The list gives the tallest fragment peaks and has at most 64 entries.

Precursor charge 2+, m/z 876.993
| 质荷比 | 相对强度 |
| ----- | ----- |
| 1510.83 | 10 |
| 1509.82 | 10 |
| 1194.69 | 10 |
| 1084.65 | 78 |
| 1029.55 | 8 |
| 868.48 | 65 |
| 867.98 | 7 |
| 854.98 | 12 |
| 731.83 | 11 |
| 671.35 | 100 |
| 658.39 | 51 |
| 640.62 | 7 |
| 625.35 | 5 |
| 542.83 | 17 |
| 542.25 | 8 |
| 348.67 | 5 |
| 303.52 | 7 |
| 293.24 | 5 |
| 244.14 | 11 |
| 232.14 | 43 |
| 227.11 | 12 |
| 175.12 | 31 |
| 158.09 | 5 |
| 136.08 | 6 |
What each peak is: y1 +R = 175.12, y2 +G = 232.14, y14 = 1509.82, b2 +SR = 244.14, b6 = 625.35, b11 = 1194.69, y1-17 = 158.09, y5-17 = 542.25, b2-17 = 227.11, p-18^2 = 867.98, p-17^2 = 868.48, y14 iso1 = 1510.83
Peptide: SRGPVQVLTKQPTEGR
Reliability: 90%
Modified residues: none
Chemical formula: C74H129N25O24
Monoisotopic mass: 1751.9642 Da
From protein: DNA-directed RNA polymerase subunit beta (PF1564, Q8U0M3)
Taxon: Pyrococcus furiosus

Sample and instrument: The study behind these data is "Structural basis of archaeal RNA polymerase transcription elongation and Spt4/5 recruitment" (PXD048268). The material is from Pyrococcus furiosus. Sample conditions: material: His-tag affinity eluate from cell lysate; genotype: His-tagged rpoD (RNA polymerase subunit D); treatment: pulldown bait: His-tagged RNA polymerase; time: 12 hours growth; medium: half-strength SME with yeast extract, peptone, pyruvate; setting: 95 °C, anaerobic. The proteins had been digested by trypsin. Recorded on Q Exactive HF.